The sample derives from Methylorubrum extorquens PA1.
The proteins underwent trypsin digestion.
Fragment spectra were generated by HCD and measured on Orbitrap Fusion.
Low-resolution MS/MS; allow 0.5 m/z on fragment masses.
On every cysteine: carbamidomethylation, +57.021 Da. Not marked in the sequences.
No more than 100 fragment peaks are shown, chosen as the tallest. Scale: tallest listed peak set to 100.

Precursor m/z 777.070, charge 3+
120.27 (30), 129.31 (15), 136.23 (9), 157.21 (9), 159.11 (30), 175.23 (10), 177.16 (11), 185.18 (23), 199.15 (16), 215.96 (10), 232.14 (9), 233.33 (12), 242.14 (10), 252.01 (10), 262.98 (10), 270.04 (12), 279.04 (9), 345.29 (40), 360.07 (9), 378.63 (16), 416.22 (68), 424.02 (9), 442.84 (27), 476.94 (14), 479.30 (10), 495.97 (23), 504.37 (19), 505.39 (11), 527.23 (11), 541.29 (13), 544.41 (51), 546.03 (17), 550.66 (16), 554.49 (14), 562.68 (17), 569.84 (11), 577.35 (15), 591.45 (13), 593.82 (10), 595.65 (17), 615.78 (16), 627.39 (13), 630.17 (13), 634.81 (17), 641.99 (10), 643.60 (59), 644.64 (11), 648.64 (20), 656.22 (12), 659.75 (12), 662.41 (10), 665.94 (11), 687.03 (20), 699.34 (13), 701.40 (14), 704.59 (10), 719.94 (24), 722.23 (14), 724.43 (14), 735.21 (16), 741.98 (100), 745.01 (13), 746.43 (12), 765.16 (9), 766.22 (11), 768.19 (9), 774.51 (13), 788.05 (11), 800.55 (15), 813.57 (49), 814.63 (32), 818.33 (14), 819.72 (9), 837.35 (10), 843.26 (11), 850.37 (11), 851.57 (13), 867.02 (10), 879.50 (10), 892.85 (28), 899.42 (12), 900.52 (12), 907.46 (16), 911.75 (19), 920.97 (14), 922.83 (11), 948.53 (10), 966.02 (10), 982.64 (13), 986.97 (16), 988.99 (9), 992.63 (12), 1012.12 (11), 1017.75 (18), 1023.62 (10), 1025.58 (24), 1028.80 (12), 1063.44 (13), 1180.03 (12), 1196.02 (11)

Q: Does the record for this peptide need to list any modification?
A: Negative.

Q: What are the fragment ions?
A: 120.27: immonium F; 136.23: immonium Y; 157.21: y1-H2O; 175.23: y1; 232.14: y2; 345.29: y3; 416.22: y4; 544.41: y5; 591.45: b6; 643.60: y6; 644.64: y6 13C; 813.57: y8; 814.63: y8 13C; 1017.75: y10; 1023.62: y20(2+); 1025.58: b10

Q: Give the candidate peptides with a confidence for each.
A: SVPAHVVGYDGETGFGLVQALGR
Estimated probability: 99%
Close rivals: none close